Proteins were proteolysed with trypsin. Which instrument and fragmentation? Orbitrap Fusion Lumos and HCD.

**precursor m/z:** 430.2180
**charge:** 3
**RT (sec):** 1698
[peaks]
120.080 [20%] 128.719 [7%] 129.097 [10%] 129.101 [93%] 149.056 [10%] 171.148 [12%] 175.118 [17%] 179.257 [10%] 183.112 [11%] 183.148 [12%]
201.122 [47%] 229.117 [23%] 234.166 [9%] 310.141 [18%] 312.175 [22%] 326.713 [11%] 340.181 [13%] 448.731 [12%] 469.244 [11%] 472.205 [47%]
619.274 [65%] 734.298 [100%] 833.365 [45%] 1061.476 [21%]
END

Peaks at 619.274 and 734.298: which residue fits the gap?
The gap is 115.024, which matches aspartate (D), residue mass 115.027.

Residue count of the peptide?
Residues: 10.

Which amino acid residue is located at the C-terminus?
R (arginine).

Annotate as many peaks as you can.
175.118 is y1, 312.175 is y2, 472.205 is y3, 619.274 is y4, 310.141 is y4(2+), 734.298 is y5, 833.365 is y6, 1061.476 is y8, 340.181 is b3-NH3, 201.122 is internal EV-CO, 229.117 is internal EV, 120.080 is Imm-F

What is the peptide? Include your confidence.
VKEVVDFC[Carbamidomethyl]HR
Confidence in the match: near certain, 98%

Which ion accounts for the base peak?
For m/z 734.298, the assignment is y5: the last 5 residues (DFCHR), charge 1+.

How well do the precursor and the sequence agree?
The mass error is -5.6 ppm, as the calculated m/z is 430.2204.

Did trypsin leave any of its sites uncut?
Missed after K2; count 1.